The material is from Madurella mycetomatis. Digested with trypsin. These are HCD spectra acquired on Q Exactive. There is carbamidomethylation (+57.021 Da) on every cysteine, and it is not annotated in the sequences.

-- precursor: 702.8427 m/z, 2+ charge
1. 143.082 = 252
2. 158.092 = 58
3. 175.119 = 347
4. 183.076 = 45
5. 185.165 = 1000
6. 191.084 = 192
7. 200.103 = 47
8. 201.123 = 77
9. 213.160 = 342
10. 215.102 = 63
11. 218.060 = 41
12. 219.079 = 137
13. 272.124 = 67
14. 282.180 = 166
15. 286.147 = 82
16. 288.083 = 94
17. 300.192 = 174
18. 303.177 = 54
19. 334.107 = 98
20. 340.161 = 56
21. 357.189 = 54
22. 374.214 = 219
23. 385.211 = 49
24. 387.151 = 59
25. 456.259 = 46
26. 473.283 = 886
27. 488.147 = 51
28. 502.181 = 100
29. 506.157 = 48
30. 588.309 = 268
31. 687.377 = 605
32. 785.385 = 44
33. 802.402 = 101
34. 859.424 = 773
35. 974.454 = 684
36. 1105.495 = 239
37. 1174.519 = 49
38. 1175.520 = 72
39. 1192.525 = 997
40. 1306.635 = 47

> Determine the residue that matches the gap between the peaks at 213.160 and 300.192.
With a residue mass of 87.032, serine (S) matches the gap of 87.032.

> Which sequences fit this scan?
VISMDGDVDVAQR (99%)

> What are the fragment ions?
175.119 y1; 303.177 y2; 374.214 y3; 473.283 y4; 588.309 y5; 687.377 y6; 802.402 y7; 859.424 y8; 974.454 y9; 1105.495 y10; 1192.525 y11; 213.160 b2; 300.192 b3; 158.092 y1-NH3; 286.147 y2-NH3; 357.189 y3-NH3; 456.259 y4-NH3; 785.385 y7-NH3; 1174.519 y11-H2O; 282.180 b3-H2O; 185.165 a2; 191.084 internal-SM-CO; 200.103 internal-AQ; 201.123 internal-IS; 215.102 internal-DV; 219.079 internal-SM; 272.124 internal-GDV; 288.083 internal-DGD; 334.107 internal-SMD; 385.211 internal-VDVA; 387.151 internal-DGDV; 1175.520 y11-H2O 13C